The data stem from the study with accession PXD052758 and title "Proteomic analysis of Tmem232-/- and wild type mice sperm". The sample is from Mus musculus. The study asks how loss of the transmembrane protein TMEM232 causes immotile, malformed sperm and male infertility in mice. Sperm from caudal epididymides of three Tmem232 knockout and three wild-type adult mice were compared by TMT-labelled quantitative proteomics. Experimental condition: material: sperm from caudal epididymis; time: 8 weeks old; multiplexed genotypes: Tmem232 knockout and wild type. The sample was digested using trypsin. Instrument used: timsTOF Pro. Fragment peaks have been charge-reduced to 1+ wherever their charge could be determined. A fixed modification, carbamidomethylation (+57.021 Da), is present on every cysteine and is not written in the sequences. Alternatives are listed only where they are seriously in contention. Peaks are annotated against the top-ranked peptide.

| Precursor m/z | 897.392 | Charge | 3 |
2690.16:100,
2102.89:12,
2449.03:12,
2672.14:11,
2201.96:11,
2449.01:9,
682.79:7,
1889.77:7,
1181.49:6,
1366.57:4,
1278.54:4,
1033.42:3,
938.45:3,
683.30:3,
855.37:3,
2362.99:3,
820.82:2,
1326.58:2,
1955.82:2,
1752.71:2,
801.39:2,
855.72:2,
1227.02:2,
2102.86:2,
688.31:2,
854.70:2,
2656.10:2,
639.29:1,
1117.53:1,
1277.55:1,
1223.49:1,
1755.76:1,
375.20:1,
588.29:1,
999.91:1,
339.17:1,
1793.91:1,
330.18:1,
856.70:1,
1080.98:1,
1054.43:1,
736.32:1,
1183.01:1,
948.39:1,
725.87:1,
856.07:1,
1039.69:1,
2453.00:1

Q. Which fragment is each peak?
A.
  375.20 y3
  588.29 b6
  682.79 y11^2
  736.32 y6
  801.39 b8
  854.70 y21^3
  938.45 b9
  1033.42 y8
  1181.49 y19^2
  1277.55 y10
  1326.58 b12
  1752.71 y14
  1889.77 y15
  2102.89 y17
  2201.96 y18
  2449.01 y20
  2690.16 p

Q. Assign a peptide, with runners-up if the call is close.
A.
1. GAISCVNVHICDSPFHCTMEEAR | 99%